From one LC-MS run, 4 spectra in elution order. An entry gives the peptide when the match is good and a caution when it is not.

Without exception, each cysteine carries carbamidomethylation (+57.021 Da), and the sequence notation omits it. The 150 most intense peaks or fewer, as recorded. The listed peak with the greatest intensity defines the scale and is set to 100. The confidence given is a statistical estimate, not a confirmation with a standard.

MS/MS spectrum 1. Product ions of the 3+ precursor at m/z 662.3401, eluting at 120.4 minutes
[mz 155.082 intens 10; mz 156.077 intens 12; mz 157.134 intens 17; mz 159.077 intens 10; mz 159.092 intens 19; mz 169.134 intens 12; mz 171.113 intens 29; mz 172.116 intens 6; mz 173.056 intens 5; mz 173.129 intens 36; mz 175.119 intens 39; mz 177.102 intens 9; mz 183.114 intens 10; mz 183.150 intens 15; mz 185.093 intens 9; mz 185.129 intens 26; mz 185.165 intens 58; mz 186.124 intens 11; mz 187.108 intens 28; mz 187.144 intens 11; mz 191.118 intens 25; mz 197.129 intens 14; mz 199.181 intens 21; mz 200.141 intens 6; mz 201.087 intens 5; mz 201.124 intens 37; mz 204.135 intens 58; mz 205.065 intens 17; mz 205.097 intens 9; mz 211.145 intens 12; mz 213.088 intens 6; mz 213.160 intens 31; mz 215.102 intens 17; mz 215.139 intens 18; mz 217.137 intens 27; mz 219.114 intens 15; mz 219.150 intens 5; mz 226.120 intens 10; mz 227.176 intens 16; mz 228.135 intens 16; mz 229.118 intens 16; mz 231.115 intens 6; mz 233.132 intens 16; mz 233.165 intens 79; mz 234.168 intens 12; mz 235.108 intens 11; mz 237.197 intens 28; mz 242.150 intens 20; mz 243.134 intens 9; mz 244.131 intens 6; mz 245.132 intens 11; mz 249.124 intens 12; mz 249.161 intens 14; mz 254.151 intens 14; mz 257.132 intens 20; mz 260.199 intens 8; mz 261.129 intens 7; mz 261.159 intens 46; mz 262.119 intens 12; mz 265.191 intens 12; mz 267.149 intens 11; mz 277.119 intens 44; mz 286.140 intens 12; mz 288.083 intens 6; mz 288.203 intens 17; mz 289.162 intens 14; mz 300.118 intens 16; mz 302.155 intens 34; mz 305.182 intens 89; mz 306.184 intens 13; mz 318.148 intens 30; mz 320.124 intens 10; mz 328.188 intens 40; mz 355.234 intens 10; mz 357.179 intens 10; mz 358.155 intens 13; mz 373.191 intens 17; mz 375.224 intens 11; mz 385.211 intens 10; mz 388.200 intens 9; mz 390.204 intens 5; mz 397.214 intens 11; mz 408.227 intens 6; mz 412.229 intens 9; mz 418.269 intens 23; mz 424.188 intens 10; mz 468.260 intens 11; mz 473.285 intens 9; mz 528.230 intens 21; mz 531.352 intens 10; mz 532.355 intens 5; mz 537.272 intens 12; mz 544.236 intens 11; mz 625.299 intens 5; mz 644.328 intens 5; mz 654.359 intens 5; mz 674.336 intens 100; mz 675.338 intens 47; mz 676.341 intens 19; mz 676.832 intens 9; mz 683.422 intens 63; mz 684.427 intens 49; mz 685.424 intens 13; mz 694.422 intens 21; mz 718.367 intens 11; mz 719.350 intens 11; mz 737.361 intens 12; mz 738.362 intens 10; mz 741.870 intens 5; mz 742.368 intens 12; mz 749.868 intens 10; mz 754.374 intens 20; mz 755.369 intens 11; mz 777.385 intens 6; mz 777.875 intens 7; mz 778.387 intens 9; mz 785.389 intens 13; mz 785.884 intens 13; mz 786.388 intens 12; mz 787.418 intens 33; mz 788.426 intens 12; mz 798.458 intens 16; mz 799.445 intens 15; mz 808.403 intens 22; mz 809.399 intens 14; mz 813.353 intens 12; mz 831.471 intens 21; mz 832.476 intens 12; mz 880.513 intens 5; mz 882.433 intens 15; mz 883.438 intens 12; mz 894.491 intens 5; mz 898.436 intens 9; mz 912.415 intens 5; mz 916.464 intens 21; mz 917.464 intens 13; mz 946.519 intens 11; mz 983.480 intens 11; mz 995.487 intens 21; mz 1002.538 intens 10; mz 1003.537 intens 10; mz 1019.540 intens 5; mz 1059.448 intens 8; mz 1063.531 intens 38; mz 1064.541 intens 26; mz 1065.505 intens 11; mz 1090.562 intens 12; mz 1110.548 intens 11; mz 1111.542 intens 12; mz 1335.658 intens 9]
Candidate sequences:
* LAMIAFGGMMQ(deam)HYLLTGK isolated at M+2 (tentative)
* LAMIAFGGMMQHYLLTGK isolated at M+3 (speculative)
The 1 Da shift has two readings: isotope or deamidation.
Neutral mass: 1983.998 Da (M+2 peak)
Peak annotations (top candidate):
| m/z | ion |
|---|---|
| 305.182 | y3 |
| 204.135 | y2 |
| 201.124 | y4-NH3^2+ |
| 187.108 | y2-NH3 |
| 185.129 | b2 |
| 418.269 | y4 |
| 694.422 | y6 |
| 831.471 | y7 |
| 157.134 | a2 |
| 306.184 | y3 13C |
| 537.272 | y9-H2O^2+ |
| 742.368 | y13^2+ |
| 832.476 | y7 13C |
| 186.124 | y2-H2O |
| 531.352 | y5 |
| 777.875 | y14^2+ |
| 532.355 | y5 13C |

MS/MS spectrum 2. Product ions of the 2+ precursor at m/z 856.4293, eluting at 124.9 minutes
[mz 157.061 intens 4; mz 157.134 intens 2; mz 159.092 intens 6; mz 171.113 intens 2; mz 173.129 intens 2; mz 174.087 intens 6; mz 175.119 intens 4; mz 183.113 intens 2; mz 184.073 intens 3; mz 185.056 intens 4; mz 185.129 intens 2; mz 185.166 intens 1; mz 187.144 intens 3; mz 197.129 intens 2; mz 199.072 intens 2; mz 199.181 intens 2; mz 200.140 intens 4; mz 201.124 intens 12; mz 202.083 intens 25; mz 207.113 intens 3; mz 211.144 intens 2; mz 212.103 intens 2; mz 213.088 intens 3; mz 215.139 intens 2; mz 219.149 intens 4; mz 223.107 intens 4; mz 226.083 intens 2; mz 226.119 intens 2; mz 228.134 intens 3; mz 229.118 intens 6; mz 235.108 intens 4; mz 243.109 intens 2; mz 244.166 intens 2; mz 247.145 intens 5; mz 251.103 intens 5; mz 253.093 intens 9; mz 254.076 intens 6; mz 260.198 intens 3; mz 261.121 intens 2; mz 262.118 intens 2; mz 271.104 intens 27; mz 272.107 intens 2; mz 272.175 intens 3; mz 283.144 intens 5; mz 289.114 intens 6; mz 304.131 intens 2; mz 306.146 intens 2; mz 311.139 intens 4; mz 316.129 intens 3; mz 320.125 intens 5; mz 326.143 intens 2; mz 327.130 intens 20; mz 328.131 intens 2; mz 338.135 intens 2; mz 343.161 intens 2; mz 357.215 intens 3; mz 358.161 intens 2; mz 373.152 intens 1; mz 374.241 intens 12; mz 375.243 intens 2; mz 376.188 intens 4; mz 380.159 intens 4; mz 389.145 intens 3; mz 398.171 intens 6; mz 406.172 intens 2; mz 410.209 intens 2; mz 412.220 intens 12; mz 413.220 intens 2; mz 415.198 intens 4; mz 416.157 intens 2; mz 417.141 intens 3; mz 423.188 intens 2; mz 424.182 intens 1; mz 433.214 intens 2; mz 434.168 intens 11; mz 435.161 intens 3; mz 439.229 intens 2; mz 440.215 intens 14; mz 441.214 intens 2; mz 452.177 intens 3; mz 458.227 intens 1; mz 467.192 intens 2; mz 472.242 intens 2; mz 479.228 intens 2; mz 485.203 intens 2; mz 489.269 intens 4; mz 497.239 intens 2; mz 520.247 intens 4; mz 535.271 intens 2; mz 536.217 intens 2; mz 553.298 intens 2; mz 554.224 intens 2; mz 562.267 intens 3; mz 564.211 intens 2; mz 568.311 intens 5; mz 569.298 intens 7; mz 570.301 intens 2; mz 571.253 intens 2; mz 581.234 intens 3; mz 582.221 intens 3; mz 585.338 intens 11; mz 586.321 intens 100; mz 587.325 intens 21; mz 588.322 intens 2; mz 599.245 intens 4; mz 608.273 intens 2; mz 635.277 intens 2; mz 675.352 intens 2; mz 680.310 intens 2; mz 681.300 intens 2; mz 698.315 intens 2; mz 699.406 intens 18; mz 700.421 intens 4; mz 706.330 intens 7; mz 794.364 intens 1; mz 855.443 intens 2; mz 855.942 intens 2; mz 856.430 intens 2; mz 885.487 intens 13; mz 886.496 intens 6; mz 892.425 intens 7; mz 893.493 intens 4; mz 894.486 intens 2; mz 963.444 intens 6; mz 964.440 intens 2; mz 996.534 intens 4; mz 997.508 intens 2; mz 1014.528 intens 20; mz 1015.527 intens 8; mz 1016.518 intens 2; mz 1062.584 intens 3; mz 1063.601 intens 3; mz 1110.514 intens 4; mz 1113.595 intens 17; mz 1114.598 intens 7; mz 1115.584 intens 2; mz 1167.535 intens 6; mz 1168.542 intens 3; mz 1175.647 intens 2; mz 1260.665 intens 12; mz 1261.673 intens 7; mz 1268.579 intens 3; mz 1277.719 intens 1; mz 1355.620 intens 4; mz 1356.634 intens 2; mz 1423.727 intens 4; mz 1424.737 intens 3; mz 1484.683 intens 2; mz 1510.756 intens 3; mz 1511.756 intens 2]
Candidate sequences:
* NSSYFVEWIPN(deam)NIK (firm)
Mods: deamidation on N11 | Chemical formula: C80H114N18O24 | Neutral mass: 1710.844 Da
Peak annotations:
| m/z | ion |
|---|---|
| 586.321 | y5 |
| 271.104 | b3-H2O |
| 202.083 | b2 |
| 587.325 | y5 13C |
| 1014.528 | y8 |
| 327.130 | int. PN(deam)N |
| 699.406 | y6 |
| 1113.595 | y9 |
| 440.215 | int. IPN(deam)N |
| 885.487 | y7 |
| 1260.665 | y10 |
| 374.241 | y3 |
| 201.124 | int. VE-CO |
| 434.168 | b4-H2O |
| 1015.527 | y8 13C |
| 1114.598 | y9 13C |
| 1261.673 | y10 13C |
| 569.298 | y5-NH3 |
| 229.118 | int. VE |
| 289.114 | b3 |
| 174.087 | a2 |
| 159.092 | imm W |
| 886.496 | y7 13C |
| 398.171 | int. SYF |
| 251.103 | int. SY |
| 283.144 | int. YF-CO |
| 247.145 | int. FV |
| 320.125 | int. SSY-H2O |
| 376.188 | int. FVE |
| 200.140 | int. NI-CO |
| 219.149 | int. FV-CO |
| 311.139 | int. YF |
| 185.056 | b2-NH3 |
| 1423.727 | y11 |
| 223.107 | int. SY-CO |
| 489.269 | y4 |
| 380.159 | int. SYF-H2O |
| 415.198 | int. VEW |
| 599.245 | b5 |
| 316.129 | int. EW |
| 1424.737 | y11 13C |
| 562.267 | int. FVEW |
| 260.198 | y2 |
| 357.215 | y3-NH3 |
| 228.134 | int. NI |
| 581.234 | b5-H2O |
| 452.177 | b4 |
| 213.088 | int. PN(deam) |
| 582.221 | b5-NH3 |
| 1510.756 | y12 |
| 184.073 | b2-H2O |
| 570.301 | y5-NH3 13C |
| 680.310 | b6-H2O |
| 571.253 | a5 |
| 338.135 | int. SSY |
| 997.508 | y8-NH3 |
| 698.315 | b6 |
| 588.322 | y5 13C2 |
| 375.243 | y3 13C |
| 410.209 | int. YFV |
| 485.203 | int. SSYF |
| 328.131 | int. PN(deam)N 13C |
| 261.121 | a3 |
| 343.161 | int. N(deam)NI |
| 472.242 | y4-NH3 |
| 272.107 | b3-H2O 13C |
| 497.239 | int. SYFV |
| 211.144 | int. IP |
| 1511.756 | y12 13C |
| 424.182 | a4 |

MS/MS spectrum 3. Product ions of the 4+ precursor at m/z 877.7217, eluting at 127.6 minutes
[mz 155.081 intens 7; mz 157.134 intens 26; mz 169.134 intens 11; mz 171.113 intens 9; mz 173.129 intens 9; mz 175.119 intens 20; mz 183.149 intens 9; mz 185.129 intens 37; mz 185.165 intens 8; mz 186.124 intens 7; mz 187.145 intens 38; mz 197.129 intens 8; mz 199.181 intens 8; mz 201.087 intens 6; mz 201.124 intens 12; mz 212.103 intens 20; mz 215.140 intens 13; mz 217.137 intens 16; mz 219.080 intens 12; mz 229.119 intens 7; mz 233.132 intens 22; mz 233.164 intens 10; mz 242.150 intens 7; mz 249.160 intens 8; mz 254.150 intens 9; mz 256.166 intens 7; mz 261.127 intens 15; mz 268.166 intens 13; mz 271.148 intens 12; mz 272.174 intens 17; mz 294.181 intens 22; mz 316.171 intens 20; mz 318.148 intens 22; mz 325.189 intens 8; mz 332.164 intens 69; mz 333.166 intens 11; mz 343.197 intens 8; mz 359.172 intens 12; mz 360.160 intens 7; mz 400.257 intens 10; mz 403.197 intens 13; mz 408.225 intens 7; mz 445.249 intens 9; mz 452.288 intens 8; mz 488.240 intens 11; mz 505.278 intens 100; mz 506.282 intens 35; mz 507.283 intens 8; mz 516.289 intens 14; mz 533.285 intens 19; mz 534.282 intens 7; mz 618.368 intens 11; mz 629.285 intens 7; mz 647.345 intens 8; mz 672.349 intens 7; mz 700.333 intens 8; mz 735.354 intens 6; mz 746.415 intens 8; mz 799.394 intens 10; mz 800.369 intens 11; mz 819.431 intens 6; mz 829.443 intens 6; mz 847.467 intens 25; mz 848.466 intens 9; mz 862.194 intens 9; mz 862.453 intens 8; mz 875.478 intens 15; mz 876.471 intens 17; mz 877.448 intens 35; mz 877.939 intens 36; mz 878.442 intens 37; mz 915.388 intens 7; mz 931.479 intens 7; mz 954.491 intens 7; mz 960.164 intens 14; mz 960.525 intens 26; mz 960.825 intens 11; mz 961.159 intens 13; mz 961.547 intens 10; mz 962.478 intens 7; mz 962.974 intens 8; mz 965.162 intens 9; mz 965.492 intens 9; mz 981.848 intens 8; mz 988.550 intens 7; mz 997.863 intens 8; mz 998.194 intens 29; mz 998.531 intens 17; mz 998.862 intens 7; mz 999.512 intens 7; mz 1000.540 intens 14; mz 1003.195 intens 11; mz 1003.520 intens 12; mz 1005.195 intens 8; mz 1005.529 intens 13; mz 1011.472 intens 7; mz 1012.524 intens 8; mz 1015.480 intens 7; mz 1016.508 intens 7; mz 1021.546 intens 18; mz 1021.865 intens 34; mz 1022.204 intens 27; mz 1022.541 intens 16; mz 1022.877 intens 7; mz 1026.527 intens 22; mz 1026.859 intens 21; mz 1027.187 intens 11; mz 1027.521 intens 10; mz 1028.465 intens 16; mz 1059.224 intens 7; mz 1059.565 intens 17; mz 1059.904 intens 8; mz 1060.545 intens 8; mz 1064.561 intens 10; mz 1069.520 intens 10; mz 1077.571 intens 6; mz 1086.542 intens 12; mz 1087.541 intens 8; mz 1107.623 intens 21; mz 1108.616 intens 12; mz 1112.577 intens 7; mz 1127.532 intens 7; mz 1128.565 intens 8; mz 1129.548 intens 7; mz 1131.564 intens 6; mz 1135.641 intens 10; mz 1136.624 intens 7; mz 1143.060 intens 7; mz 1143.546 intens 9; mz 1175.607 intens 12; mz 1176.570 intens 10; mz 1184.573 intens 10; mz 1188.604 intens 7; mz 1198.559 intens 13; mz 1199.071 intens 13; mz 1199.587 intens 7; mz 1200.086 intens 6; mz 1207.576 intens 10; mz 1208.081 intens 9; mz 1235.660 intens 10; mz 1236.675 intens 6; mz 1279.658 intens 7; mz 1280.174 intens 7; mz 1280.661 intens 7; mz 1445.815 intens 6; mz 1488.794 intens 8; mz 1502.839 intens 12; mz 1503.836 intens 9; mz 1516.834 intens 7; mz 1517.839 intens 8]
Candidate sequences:
* LAM(ox)IAISGM(ox)THHYFLTGKGPIEFITQIPNFK (speculative)
* LAM(ox)IAISGMTH(ox)HYFLTGKGPIEFITQIPNFK (speculative)
* LAM(ox)IAISGMTHH(ox)YFLTGKGPIEFITQIPNFK (speculative)
Localization is not certain.
Neutral mass: 3506.858 Da
Peak annotations (top candidate):
| m/z | ion |
|---|---|
| 505.278 | y4 |
| 332.164 | b3 |
| 185.129 | b2 |
| 506.282 | y4 13C |
| 1021.865 | y27^3+ |
| 998.194 | y26^3+ |
| 1022.204 | y27^3+ 13C |
| 157.134 | a2 |
| 847.467 | y7 |
| 294.181 | y2 |
| 1107.623 | y9 |
| 998.531 | y26^3+ 13C |
| 1059.565 | y28^3+ |
| 1022.541 | y27^3+ 13C2 |
| 516.289 | b5 |
| 268.166 | b3-CH4SO |
| 359.172 | int. PNF |
| 333.166 | b3 13C |
| 618.368 | y5 |
| 400.257 | int. LTGK |
| 1235.660 | y21-NH3^2+ |
| 848.466 | y7 13C |
| 445.249 | b4 |
| 746.415 | y6 |
| 1059.904 | y28^3+ 13C |
| 452.288 | b5-CH4SO |
| 507.283 | y4 13C2 |
| 343.197 | int. ITQ |
| 325.189 | int. IPN |
| 931.479 | y24^3+ |
| 998.862 | y26^3+ 13C2 |
| 408.225 | y3 |
| 1022.877 | y27^3+ 13C3 |

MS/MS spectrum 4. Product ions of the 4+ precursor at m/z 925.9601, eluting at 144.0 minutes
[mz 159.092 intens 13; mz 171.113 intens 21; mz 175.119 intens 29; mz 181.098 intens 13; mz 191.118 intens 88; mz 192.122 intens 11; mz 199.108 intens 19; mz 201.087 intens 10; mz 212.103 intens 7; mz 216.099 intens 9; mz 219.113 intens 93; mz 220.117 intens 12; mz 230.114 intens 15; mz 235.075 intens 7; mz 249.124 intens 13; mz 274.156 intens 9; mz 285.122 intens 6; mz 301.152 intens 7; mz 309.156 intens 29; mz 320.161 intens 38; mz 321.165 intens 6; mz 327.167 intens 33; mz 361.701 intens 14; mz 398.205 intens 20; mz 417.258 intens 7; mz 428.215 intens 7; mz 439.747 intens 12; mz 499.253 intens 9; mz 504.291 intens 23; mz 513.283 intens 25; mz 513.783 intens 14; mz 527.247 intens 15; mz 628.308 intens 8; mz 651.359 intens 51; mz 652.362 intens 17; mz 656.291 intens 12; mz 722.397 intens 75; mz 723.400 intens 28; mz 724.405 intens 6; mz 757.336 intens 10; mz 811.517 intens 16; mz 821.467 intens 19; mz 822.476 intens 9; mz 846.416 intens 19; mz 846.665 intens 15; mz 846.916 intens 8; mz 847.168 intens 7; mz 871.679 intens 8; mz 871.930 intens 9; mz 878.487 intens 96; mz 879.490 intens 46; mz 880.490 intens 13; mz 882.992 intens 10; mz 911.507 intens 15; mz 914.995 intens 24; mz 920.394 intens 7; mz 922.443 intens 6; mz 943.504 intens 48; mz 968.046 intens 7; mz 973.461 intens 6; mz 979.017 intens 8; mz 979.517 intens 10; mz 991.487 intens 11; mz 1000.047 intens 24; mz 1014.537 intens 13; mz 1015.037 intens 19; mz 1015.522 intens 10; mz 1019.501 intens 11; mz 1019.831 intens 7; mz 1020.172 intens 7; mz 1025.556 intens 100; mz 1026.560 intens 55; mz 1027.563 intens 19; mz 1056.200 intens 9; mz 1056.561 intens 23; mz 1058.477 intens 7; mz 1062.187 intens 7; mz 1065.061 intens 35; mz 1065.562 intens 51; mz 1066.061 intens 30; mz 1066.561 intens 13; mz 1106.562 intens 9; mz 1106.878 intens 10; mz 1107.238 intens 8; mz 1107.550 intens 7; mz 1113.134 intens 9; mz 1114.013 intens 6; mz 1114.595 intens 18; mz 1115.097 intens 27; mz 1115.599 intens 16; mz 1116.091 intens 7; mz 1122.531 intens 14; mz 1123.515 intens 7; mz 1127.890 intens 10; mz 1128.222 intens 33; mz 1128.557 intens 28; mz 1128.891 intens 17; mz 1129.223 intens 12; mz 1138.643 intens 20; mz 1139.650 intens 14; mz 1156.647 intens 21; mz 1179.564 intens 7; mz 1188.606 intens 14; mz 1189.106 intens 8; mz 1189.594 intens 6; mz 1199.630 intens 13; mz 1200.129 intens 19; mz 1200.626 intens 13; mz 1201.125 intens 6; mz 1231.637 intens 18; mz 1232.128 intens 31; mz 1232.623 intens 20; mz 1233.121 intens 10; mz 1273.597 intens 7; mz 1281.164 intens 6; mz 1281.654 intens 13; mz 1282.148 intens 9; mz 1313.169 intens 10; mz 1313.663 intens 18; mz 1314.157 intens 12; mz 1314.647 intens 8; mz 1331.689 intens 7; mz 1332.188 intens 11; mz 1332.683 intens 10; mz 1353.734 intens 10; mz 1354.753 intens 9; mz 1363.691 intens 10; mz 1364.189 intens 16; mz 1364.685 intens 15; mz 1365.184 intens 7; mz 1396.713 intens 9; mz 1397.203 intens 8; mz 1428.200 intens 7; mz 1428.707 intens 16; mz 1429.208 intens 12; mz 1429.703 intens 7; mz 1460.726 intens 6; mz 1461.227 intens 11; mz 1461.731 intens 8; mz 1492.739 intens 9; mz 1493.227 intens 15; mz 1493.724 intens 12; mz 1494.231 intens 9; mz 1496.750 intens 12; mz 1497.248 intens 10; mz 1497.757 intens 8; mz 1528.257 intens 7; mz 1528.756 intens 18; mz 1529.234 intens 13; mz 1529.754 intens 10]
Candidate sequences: unidentified
Neutral mass: 3699.811 Da

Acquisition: The enzyme used for digestion was trypsin. MS used: Q Exactive.